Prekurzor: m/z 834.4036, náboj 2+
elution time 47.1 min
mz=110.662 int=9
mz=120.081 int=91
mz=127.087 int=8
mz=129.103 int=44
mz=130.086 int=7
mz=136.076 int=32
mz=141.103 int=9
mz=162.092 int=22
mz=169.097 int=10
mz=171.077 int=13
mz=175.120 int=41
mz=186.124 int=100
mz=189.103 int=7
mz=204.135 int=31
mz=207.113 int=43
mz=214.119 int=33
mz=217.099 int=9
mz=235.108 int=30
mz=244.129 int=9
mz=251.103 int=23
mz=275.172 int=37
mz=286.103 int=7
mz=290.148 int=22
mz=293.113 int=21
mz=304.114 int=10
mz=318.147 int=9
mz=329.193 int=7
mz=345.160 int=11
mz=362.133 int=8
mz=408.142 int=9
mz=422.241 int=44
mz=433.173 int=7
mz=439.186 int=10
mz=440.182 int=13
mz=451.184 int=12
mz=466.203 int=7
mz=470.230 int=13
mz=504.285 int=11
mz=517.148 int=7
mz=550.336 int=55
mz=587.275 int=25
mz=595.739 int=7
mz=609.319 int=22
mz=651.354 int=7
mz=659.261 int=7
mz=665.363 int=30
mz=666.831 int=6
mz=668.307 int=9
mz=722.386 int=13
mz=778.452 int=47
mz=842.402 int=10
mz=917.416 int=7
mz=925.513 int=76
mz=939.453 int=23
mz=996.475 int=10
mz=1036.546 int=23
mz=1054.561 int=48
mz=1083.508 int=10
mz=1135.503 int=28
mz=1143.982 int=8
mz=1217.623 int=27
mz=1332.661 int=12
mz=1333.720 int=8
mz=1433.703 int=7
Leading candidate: FSTDYEFLDKFKQ
Certainty: 99%
Modified residues: none | Theoretical neutral mass: 1666.7879 Da | Error: +2.9 ppm | Explained intensity: 55% | Protein match: Protein-lysine methyltransferase METTL21C (METTL21C, Q5VZV1) | Precursor neutral mass: 1666.793 Da | Stretches of unproven order: F1-S2, K12-Q13
Fragment ions:
120.081  imm(F)
136.076  imm(Y)
207.113  a2
217.099  b2-H2O
235.108  b2
244.129  DK internal
275.172  y2
286.103  STD-H2O internal
293.113  YE internal
304.114  STD internal
318.147  b3-H2O
408.142  DYE internal
422.241  y3
433.173  b4-H2O
440.182  YEF internal
451.184  b4
504.285  FLDK internal
550.336  y4
609.319  y9^2
665.363  y5
666.831  y10^2
778.452  y6
925.513  y7
1036.546  y8-H2O
1054.561  y8
1217.623  y9
1332.661  y10
1433.703  y11

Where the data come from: This one is from Homo sapiens. Peptides were fragmented with HCD.